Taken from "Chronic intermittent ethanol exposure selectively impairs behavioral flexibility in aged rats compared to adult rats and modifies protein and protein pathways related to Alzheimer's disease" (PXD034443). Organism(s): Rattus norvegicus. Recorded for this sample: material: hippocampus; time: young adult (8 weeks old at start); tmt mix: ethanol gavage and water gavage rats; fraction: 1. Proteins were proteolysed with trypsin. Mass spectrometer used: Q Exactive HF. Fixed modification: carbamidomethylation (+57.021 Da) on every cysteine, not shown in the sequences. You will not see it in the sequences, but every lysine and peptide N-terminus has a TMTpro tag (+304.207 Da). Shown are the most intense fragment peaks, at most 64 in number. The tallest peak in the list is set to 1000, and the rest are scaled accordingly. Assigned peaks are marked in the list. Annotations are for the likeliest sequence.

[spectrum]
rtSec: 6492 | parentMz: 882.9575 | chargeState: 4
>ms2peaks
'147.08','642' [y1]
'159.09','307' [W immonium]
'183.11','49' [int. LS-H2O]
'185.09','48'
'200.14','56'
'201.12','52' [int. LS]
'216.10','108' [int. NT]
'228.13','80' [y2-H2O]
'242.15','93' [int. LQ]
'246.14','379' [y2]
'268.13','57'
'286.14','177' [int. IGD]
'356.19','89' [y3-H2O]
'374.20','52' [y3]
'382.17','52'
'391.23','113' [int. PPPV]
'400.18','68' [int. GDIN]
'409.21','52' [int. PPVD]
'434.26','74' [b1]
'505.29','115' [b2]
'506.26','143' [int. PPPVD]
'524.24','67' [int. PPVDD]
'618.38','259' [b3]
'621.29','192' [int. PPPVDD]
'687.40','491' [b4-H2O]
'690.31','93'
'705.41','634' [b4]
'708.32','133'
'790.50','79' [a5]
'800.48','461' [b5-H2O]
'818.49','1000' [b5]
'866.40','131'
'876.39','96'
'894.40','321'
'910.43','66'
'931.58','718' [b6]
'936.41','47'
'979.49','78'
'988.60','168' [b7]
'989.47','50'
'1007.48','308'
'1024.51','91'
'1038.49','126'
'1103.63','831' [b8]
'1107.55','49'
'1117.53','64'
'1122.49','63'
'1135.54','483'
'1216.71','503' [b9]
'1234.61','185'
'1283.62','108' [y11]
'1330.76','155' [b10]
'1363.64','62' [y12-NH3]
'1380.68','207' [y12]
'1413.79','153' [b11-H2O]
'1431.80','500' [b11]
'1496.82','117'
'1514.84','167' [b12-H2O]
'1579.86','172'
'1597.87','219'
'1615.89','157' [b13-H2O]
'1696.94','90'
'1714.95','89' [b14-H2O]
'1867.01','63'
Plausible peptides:
- EALSIIGDINTTTVSTPMPPPVDDSWLQVQ | 99%
Mods: only the fixed ones | Molecular formula: C150[13C]7H251N35[15N]2O52S | Theoretical neutral mass: 3527.8030 Da | Error: -0.6 ppm | Explained intensity: 75% | Cleavages seen: 16 of 29 | Precursor neutral mass: 3527.801 Da